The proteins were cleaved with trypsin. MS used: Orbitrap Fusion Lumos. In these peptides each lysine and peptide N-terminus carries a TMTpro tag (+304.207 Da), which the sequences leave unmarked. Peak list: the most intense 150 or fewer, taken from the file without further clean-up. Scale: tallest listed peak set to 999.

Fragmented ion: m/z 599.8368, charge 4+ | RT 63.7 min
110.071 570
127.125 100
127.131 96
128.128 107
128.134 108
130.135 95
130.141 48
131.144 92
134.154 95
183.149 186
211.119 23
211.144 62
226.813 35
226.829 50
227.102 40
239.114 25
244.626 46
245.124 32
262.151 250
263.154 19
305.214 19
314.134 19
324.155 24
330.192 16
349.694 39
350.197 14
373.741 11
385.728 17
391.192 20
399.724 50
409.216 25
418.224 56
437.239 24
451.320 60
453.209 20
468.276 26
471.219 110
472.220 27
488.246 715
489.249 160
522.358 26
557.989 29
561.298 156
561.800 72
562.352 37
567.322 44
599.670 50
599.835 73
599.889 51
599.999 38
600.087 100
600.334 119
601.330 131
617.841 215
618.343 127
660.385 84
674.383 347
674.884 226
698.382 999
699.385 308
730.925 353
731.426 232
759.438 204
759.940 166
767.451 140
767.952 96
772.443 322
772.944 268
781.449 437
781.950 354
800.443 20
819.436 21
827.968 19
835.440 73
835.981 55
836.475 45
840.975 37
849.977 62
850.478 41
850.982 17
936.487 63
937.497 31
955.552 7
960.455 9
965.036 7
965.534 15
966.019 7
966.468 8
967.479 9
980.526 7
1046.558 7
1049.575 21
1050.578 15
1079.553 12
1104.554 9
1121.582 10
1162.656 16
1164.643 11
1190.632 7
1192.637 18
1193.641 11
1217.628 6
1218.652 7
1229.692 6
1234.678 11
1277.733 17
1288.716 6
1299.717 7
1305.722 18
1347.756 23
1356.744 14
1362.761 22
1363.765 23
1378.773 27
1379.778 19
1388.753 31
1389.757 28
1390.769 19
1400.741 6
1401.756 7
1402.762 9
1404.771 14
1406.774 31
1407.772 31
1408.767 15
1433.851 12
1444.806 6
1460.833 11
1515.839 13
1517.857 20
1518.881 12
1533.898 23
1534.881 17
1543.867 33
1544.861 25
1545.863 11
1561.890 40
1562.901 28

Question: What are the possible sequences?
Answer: YSSRPPEILLTHPLPESR
How sure: 99%

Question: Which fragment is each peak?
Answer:
262.151 y2 +SR
391.192 y3 +E
488.246 y4 +P
244.626 y4^2
698.382 y6 +PL
349.694 y6^2
835.440 y7 +H
418.224 y7^2
936.487 y8 +T
1049.575 y9 +L
1162.656 y10 +L
1404.771 y12 +EI
965.036 y17^2
468.276 b1 +Y
399.724 b4^2 +SSR
1121.582 b7 +PPE
561.298 b7^2
1234.678 b8 +I
617.841 b8^2
1347.756 b9 +L
674.383 b9^2
1460.833 b10 +L
730.925 b10^2
1561.890 b11 +T
781.449 b11^2
849.977 b12^2 +H
245.124 y2-17
471.219 y4-17
409.216 y7-18^2
1104.554 b7-17
1543.867 b11-18
772.443 b11-18^2
840.975 b12-18^2
1533.898 a11
599.835 parent^4
183.149 int(PL-28)
211.119 int(TH-28)
211.144 int(PL)
227.102 int(PE)
239.114 int(TH)
314.134 int(PES)
324.155 int(PPE)
437.239 int(PPEI)
110.071 immonium H
305.214 tag ion
127.125 reporter
127.131 reporter
128.128 reporter
128.134 reporter
130.135 reporter
130.141 reporter
131.144 reporter
134.154 reporter
263.154 y2 isotope
350.197 y6^2 isotope
472.220 y4-17 isotope
489.249 y4 isotope
561.800 b7^2 isotope
600.087 parent^4 isotope
600.334 parent^4 2nd isotope
618.343 b8^2 isotope
674.884 b9^2 isotope
699.385 y6 isotope
731.426 b10^2 isotope
772.944 b11-18^2 isotope
781.950 b11^2 isotope
850.478 b12^2 isotope
850.982 b12^2 2nd isotope
937.497 y8 isotope
965.534 y17^2 isotope
1050.578 y9 isotope
1544.861 b11-18 isotope
1545.863 b11-18 2nd isotope
1562.901 b11 isotope

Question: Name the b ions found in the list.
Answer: b1, b4, b7, b8, b9, b10, b11 and b12.

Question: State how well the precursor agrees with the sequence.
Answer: The theoretical value, m/z 599.8369, yields a relative error of -0.1 ppm.

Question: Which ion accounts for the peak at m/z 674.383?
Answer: You are looking at b9^2 at m/z 674.383, which corresponds to the first 9 residues (YSSRPPEIL), charge 2+.

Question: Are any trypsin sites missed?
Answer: Count: 0.